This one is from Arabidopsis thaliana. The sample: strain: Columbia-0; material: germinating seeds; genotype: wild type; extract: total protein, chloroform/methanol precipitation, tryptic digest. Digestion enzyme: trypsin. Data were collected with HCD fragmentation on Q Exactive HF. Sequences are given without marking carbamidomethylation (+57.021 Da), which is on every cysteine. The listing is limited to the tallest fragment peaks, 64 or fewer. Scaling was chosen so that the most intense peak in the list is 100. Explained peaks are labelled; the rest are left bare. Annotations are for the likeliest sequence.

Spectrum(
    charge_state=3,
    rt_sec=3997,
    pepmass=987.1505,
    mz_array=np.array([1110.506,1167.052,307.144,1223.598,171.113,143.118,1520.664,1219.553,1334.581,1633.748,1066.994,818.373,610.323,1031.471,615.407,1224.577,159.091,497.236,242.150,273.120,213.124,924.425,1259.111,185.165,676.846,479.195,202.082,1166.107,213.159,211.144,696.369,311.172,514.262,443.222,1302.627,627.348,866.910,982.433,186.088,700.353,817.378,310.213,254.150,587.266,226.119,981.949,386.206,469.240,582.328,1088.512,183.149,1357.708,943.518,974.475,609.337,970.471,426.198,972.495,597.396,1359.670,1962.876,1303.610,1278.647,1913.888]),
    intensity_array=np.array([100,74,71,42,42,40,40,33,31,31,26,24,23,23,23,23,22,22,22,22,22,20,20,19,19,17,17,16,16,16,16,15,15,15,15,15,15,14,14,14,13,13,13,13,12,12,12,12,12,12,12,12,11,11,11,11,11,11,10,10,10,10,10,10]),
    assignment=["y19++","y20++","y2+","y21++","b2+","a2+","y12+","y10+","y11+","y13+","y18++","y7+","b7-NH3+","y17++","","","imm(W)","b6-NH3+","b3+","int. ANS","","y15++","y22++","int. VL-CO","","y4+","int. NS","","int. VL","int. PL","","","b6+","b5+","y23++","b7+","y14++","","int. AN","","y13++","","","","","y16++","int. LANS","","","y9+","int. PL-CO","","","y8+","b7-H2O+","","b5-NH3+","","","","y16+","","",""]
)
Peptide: GLANSALISAVDDVLWDMNRPLEGDCK [very strong]
Mods: only the fixed ones; Molecular formula: C126H203N35O43S2; Calculated mass: 2958.4215 Da; Share of listed intensity explained: 75%; Backbone bonds with an ion: 21 of 26; Precursor neutral mass: 2958.430 Da; Order not shown by the fragments: G1-L2, P21-E23, G24-D25, C26-K27